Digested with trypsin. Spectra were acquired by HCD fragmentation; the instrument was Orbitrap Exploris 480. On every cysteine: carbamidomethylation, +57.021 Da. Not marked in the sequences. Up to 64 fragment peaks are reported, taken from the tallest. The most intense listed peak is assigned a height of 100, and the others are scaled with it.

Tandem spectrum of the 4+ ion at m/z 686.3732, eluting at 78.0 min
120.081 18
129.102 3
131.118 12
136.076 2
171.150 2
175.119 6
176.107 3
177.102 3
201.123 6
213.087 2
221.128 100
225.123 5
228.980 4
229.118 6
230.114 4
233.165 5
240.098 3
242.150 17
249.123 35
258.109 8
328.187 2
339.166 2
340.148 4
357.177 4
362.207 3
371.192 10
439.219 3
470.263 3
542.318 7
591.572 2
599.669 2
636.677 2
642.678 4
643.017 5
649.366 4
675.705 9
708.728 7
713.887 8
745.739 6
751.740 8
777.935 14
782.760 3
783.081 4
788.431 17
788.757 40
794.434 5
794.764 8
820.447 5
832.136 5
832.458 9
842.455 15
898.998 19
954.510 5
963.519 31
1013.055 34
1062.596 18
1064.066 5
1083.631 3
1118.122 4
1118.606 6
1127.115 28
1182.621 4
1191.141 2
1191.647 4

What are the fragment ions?
120.081 Imm-F, 136.076 Imm-Y, 175.119 y_1, 201.123 LS internal, 221.128 a_2, 229.118 EV internal, 230.114 QE-CO internal, 240.098 QE-H2O internal, 242.150 LQ internal, 249.123 b_2, 258.109 QE internal, 328.187 EVV internal, 339.166 QEV-H2O internal, 357.177 QEV internal, 362.207 b_3, 371.192 LQE internal, 470.263 LQEV internal, 542.318 y_8 2+, 599.669 y_14 3+, 642.678 y_15 3+, 643.017 y_15 3+ M+1, 649.366 y_10 2+, 675.705 y_16 3+, 708.728 y_17 3+, 713.887 y_11 2+, 751.740 y_18 3+, 777.935 y_12 2+, 794.434 y_19 3+, 794.764 y_19 3+ M+1, 842.455 y_13 2+, 898.998 y_14 2+, 954.510 y_15-H2O 2+, 963.519 y_15 2+, 1013.055 y_16 2+, 1062.596 y_17 2+, 1083.631 y_8, 1118.606 y_18-NH3 2+, 1127.115 y_18 2+, 1182.621 y_19-NH3 2+, 1191.141 y_19 2+, 1191.647 y_19 2+ M+1

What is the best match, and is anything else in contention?
* TFLQEVVELEKEVDRLYYLSLR, probability 99%

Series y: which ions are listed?
y1, y8, y10, y11, y12, y13, y14, y15, y16, y17, y18 and y19.

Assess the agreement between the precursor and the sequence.
With a calculated m/z of 686.3733, the error comes to -0.1 ppm.

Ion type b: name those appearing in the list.
b2 and b3.